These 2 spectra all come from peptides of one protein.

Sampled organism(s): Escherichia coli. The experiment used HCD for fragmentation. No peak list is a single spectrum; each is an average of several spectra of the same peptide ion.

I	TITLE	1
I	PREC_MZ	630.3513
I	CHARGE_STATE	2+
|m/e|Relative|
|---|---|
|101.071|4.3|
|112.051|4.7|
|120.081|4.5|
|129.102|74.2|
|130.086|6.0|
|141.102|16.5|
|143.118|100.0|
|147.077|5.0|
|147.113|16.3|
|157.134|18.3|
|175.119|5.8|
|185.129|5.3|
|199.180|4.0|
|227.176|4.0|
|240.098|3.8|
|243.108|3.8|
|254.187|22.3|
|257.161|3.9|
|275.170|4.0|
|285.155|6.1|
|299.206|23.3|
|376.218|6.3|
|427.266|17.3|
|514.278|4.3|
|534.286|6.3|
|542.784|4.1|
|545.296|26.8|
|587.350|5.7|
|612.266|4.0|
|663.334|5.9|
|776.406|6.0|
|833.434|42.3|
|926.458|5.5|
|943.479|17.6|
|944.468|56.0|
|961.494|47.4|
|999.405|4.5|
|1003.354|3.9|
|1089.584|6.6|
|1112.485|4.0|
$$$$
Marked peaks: 147.113 = y1+; 275.170 = y2+; 376.218 = y3+; 534.286 = y5+; 663.334 = y6+; 776.406 = y7+; 833.434 = y8+; 961.494 = y9+; 1089.584 = y10+; 545.296 = y10++; 299.206 = b2+; 427.266 = b3+; 129.102 = y1-H2O+; 130.086 = y1-NH3+; 257.161 = y2-H2O+; 943.479 = y9-H2O+; 944.468 = y9-NH3+; 143.118 = a1+; 101.071 = imm Q
Proposed sequence: (+57.02)-LKQGIESATQK - 99%

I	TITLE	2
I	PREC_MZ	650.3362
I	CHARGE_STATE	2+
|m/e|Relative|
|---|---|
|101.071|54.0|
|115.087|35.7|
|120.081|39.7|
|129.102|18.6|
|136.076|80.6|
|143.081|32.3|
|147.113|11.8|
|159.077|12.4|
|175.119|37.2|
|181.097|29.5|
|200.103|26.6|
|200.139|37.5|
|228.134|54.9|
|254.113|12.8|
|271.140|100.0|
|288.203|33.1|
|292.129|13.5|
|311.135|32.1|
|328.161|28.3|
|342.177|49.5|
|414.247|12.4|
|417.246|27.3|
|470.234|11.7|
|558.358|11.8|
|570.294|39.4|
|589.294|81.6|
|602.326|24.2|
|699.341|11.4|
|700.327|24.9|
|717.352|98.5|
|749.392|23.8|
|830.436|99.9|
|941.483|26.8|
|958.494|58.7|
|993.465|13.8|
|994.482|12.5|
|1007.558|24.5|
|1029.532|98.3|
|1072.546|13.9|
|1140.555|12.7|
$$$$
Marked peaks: 175.119 = y1+; 288.203 = y2+; 417.246 = y3+; 589.294 = y5+; 717.352 = y6+; 830.436 = y7+; 958.494 = y8+; 1029.532 = y9+; 143.081 = b1+; 271.140 = b2+; 342.177 = b3+; 470.234 = b4+; 699.341 = y6-H2O+; 700.327 = y6-NH3+; 1140.555 = y10-NH3+; 570.294 = y10-H2O++; 254.113 = b2-NH3+; 115.087 = a1+; 200.103 = QA internal; 328.161 = QAQ internal; 101.071 = imm Q
Proposed sequence: (+43.01)-VQAQIQGDEIR - 99%

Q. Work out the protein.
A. Nucleotide-binding protein YajQ (yajQ, P0A8E7).

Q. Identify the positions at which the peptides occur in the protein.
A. LKQGIESATQK (98-108), VQAQIQGDEIR (121-131).

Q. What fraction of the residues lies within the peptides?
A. Out of 163 residues, 22; that is 13%.